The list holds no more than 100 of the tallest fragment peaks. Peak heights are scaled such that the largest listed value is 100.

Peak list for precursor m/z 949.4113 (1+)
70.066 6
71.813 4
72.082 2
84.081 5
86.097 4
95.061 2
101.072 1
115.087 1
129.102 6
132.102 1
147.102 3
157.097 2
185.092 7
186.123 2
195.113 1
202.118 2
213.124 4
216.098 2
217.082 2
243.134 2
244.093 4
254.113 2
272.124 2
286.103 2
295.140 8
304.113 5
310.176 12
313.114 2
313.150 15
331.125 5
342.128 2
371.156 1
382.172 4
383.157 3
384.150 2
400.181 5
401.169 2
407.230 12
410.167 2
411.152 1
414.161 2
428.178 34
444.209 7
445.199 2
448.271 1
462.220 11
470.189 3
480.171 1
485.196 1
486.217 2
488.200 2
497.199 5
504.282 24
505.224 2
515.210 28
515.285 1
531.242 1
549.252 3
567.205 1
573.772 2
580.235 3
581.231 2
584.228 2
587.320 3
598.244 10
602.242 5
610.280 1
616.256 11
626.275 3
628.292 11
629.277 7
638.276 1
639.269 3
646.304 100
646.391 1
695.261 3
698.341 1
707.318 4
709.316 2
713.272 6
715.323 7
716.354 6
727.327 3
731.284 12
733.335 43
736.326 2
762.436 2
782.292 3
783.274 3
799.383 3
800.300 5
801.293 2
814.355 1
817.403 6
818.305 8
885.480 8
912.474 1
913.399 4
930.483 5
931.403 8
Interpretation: SESPSQDSL, probability 99%
Mods: none
Chemical formula: C37H60N10O19
Monoisotopic mass: 948.4036 Da
Precursor mass error: +0.4 ppm
Bonds covered: 7 of 8
Protein match: Kanadaptin (SLC4A1AP, Q9BWU0)
Location: 474-482
Order not fixed by the main ion series: S1-E2
Peaks accounted for:
132.102 y1
462.220 y4
549.252 y5
646.304 y6
733.335 y7
217.082 b2
304.113 b3
401.169 b4
488.200 b5
616.256 b6
731.284 b7
444.209 y4-H2O
531.242 y5-H2O
628.292 y6-H2O
629.277 y6-NH3
715.323 y7-H2O
383.157 b4-H2O
470.189 b5-H2O
598.244 b6-H2O
713.272 b7-H2O
800.300 b8-H2O
801.293 b8-NH3
931.403 p-H2O
157.097 internal SP-CO
185.092 internal SP
216.098 internal SQ
244.093 internal QD
254.113 internal SPS-H2O
272.124 internal SPS
295.140 internal PSQ-H2O
313.114 internal SQD-H2O
313.150 internal PSQ
331.125 internal SQD
400.181 internal SPSQ
428.178 internal PSQD
515.210 internal PSQDS
70.066 P immonium
86.097 L/I immonium
101.072 Q immonium

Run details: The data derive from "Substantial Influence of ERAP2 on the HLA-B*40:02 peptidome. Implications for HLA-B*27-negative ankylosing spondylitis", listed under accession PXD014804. The sample under study is from Homo sapiens. Recorded for this sample: strain: HMy2.C1R transfected with HLA-B*40:02; material: B lymphoblastoid cells; extract: HLA class I-bound peptides (W6/32 immunoaffinity, acid elution). These are peptides measured without any protease digest. Mass spectrometer: Q Exactive. Fragmentation method: HCD.